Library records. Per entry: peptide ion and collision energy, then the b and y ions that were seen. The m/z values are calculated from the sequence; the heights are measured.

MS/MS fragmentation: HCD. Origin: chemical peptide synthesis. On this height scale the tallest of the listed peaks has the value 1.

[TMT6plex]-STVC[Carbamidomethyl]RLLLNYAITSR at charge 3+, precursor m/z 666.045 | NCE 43
175.119 : 1.000 = y1
643.876 : 0.750 = b9^2+
517.318 : 0.590 = b3
418.250 : 0.380 = b2
725.408 : 0.340 = b10^2+
417.229 : 0.310 = b5^2+
824.426 : 0.310 = y7
760.926 : 0.270 = b11^2+
547.320 : 0.250 = y5
937.510 : 0.230 = y8
530.313 : 0.220 = b7^2+
317.202 : 0.200 = b1
363.199 : 0.200 = y3
710.383 : 0.200 = y6
586.855 : 0.180 = b8^2+
476.283 : 0.170 = y4
262.151 : 0.160 = y2
1050.594 : 0.140 = y9
473.771 : 0.120 = b6^2+
677.349 : 0.110 = b4
1163.678 : 0.090 = y10
660.393 : 0.080 = y11^2+
911.508 : 0.060 = b14^2+

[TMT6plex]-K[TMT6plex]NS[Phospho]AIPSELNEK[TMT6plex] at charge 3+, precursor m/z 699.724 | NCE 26
526.799 : 1.000 = b5^2+
1045.573 : 0.570 = y7
376.276 : 0.390 = y1
523.290 : 0.350 = y7^2+
619.361 : 0.230 = y3
732.445 : 0.130 = y4
505.318 : 0.120 = y2
434.738 : 0.080 = b3^2+
351.239 : 0.060 = b2^2+
1052.591 : 0.060 = b5
470.257 : 0.050 = b4^2+
683.363 : 0.050 = b8^2+
861.488 : 0.050 = y5
948.520 : 0.050 = y6
294.218 : 0.040 = b1^2+
1229.694 : 0.030 = y9
579.832 : 0.020 = y8^2+
618.841 : 0.020 = b7^2+
1158.657 : 0.020 = y8
575.325 : 0.010 = b6^2+
701.471 : 0.010 = b2
739.905 : 0.010 = b9^2+

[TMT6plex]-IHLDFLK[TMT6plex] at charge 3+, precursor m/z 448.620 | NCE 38
354.716 : 1.000 = b4^2+
376.276 : 0.790 = y1
343.254 : 0.680 = b1
480.313 : 0.660 = b2
240.660 : 0.480 = b2^2+
489.360 : 0.330 = y2
636.428 : 0.140 = y3
751.455 : 0.100 = y4
708.424 : 0.090 = b4
297.202 : 0.070 = b3^2+
428.250 : 0.020 = b5^2+
593.397 : 0.020 = b3

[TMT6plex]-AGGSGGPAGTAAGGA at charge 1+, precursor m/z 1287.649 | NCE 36
616.325 : 1.000 = b6
942.484 : 0.570 = b10
784.415 : 0.560 = b8
841.437 : 0.500 = b9
559.304 : 0.460 = b5
502.282 : 0.430 = b4
1013.521 : 0.430 = b11
301.207 : 0.390 = b1
415.250 : 0.290 = b3
358.229 : 0.240 = b2
1084.558 : 0.240 = b12
713.378 : 0.140 = b7
672.331 : 0.100 = y9
1141.580 : 0.100 = b13
1198.601 : 0.050 = b14
275.135 : 0.040 = y4
204.098 : 0.030 = y3
504.241 : 0.030 = y7
729.353 : 0.030 = y10
346.172 : 0.020 = y5
447.220 : 0.020 = y6
987.449 : 0.020 = y14

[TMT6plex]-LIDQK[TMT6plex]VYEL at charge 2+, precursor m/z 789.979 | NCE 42
571.365 : 1.000 = b3
343.254 : 0.970 = b1
528.845 : 0.470 = b5^2+
456.338 : 0.320 = b2
578.379 : 0.240 = b6^2+
699.424 : 0.230 = b4
659.910 : 0.130 = b7^2+
1008.593 : 0.120 = y6
1123.620 : 0.090 = y7
724.432 : 0.070 = b8^2+
880.534 : 0.070 = y5
1236.704 : 0.070 = y8
132.102 : 0.010 = y1

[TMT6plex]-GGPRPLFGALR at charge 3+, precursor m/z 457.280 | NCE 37
773.467 : 1.000 = y7
563.330 : 0.670 = y5
344.213 : 0.630 = b2
175.119 : 0.580 = y1
541.819 : 0.480 = b9^2+
506.301 : 0.430 = b8^2+
299.187 : 0.370 = b4^2+
416.262 : 0.350 = y4
676.414 : 0.270 = y6
542.325 : 0.260 = y10^2+
598.361 : 0.200 = b10^2+
1011.594 : 0.130 = b8
287.192 : 0.100 = b1
1082.631 : 0.060 = b9
404.256 : 0.050 = b6^2+
477.790 : 0.050 = b7^2+
387.237 : 0.040 = y7^2+
288.203 : 0.030 = y2
597.367 : 0.030 = b4
1083.642 : 0.030 = y10
441.266 : 0.020 = b3
513.814 : 0.020 = y9^2+
338.711 : 0.010 = y6^2+
347.714 : 0.010 = b5^2+